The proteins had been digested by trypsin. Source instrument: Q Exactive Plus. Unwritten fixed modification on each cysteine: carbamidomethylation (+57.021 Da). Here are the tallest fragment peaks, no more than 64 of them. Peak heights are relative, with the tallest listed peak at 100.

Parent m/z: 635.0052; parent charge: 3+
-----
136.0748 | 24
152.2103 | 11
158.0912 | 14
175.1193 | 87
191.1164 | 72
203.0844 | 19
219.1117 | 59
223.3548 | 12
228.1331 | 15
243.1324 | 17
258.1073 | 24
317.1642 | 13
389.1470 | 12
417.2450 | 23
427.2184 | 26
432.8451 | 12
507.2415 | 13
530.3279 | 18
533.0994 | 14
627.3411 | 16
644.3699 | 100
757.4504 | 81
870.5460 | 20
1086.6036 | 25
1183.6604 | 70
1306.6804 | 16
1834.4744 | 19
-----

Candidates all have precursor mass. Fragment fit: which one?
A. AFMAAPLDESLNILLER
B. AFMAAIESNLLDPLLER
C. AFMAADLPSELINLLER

Choice C, AFMAADLPSELINLLER. Matched b and y fragment ions: 7 for A, 4 for B and 9 for C.

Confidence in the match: 0.99
Interpreted peaks:
m/z 158.0912: y1-17
m/z 175.1193: y1
m/z 191.1164: a2
m/z 203.0844: internal MA
m/z 219.1117: b2
m/z 228.1331: internal IN
m/z 243.1324: internal EL
m/z 258.1073: internal AAD
m/z 389.1470: internal MAAD
m/z 417.2450: y3
m/z 427.2184: internal LPSE
m/z 530.3279: y4
m/z 627.3411: y5-17
m/z 644.3699: y5
m/z 757.4504: y6
m/z 870.5460: y7
m/z 1086.6036: y9
m/z 1183.6604: y10